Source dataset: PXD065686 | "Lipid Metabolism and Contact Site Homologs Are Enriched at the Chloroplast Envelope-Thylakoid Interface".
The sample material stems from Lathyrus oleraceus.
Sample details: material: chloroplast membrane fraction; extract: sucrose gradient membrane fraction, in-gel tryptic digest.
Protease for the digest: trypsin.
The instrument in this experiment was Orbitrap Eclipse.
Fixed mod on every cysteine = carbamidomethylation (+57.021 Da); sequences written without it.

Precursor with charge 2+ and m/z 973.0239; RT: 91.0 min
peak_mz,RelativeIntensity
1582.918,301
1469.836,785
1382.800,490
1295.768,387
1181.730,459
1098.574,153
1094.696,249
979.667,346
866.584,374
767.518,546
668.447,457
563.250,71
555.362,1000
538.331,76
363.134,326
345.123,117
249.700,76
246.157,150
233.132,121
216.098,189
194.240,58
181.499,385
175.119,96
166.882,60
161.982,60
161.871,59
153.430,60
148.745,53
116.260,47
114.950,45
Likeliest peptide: NTM(ox)LSSNSDLVVLPLVAR
Confidence in the match: 0.99
Calculated monoisotopic mass: 1944.0350 Da; Bonds covered: 14 of 17; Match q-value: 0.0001; From protein: G domain-containing protein (KIW84_061688, A0A9D5A791); Protein positions: 191-208; Observed mass: 1944.033 Da; Order taken from the database: N1-T2, P14-V16
Peak annotations: 555.362 -> y5 | 1469.836 -> y14 | 767.518 -> y7 | 1382.800 -> y13 | 1181.730 -> y11 | 668.447 -> y6 | 1295.768 -> y12 | 866.584 -> y8 | 979.667 -> y9 | 363.134 -> b3 | 1582.918 -> y15 | 1094.696 -> y10 | 216.098 -> b2 | 246.157 -> y2 | 345.123 -> b3-H2O | 175.119 -> y1 | 538.331 -> y5-NH3 | 563.250 -> b5